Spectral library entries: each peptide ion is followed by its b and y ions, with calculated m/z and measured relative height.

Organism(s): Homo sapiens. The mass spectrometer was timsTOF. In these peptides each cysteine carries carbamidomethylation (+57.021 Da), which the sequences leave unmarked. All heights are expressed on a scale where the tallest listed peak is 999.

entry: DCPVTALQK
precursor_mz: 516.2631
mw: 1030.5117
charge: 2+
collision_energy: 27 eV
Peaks
275.17, 53 "y2"
276.06, 127 "b2"
388.26, 90 "y3"
459.29, 159 "y4"
560.34, 179 "y5"
573.23, 87 "b5"
659.41, 69 "y6"
756.46, 999 "y7"
757.35, 16 "b7"

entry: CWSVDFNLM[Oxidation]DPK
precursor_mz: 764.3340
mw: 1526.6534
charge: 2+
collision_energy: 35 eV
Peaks
244.17, 999 "y2"
347.12, 938 "b2"
434.15, 719 "b3"
506.23, 798 "y4"
533.22, 824 "b4"
619.31, 570 "y5"
733.35, 648 "y6"
880.42, 868 "y7"
995.45, 403 "y8"
1022.44, 517 "b8"
1094.52, 88 "y9"
1181.55, 464 "y10"
1284.50, 105 "b10"

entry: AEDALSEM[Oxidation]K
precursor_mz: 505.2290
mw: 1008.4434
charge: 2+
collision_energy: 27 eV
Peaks
294.15, 887 "y2"
387.15, 622 "b4"
510.22, 632 "y4"
623.31, 907 "y5"
694.34, 785 "y6"
809.37, 999 "y7"
938.41, 662 "y8"